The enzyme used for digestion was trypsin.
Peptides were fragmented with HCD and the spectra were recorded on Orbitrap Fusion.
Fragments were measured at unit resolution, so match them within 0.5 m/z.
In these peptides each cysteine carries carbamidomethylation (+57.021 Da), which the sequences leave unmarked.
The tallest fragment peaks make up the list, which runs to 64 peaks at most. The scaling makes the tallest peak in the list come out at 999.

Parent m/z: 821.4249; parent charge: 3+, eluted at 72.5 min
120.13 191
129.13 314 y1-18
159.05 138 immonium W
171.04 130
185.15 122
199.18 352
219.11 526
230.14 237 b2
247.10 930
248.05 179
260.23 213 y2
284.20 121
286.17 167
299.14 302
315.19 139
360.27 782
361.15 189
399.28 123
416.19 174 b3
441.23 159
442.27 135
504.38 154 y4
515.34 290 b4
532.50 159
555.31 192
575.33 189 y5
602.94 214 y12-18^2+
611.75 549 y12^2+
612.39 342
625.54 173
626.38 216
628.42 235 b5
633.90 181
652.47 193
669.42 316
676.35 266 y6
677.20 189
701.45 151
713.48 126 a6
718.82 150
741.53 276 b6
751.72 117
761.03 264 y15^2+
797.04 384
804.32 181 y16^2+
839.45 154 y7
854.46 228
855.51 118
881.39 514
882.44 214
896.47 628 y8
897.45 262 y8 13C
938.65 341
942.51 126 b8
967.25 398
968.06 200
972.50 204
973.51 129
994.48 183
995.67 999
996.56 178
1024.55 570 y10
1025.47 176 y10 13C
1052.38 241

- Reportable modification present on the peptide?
  No.

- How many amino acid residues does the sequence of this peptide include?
  Its length is 23 residues.

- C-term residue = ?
  It is lysine (K).

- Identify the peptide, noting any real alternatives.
  TKWVILNSPSNPTGAGYTADELK
Assignment confidence: 0.99
Alternatives: -

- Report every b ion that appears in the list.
  b2, b3, b4, b5, b6 and b8.

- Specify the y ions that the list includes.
  y2, y4, y5, y6, y7, y8, y10, y12, y15 and y16.

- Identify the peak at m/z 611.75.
  The peak at m/z 611.75 is the ion y12^2+, which here means the last 12 residues (PTGAGYTADELK), charge 2+.

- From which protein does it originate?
  Aminotransferase (HKX05_10840, A0A7Y7QUN6, Sphingomonas sanguinis), residues 164 to 186 (not unique: other genes encoding it, 4).